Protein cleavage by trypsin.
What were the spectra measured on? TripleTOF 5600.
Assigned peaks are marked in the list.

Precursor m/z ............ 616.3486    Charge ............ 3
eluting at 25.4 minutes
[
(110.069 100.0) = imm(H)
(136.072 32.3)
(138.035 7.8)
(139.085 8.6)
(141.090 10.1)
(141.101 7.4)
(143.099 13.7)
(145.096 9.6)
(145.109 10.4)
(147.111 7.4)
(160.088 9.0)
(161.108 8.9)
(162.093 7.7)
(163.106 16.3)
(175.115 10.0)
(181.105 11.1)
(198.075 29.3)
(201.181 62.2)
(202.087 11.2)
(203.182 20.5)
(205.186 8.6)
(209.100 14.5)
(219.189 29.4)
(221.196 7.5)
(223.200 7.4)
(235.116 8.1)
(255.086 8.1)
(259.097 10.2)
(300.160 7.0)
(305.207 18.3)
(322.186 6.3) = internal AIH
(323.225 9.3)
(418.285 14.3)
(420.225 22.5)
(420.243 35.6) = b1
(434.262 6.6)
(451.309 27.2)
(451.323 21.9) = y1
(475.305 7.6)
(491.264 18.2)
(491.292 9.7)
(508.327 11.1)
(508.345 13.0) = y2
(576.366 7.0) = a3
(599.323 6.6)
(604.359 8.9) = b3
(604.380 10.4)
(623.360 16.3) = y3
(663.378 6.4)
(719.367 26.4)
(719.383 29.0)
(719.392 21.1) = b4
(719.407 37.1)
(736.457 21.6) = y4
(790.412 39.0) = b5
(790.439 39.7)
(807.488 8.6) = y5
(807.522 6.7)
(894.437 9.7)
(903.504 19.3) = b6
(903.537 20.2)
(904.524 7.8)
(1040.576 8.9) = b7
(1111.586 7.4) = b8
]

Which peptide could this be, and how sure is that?
[iTRAQ8plex]-DALDAIHALDGK[iTRAQ8plex] (firm)

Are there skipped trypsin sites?
There are none.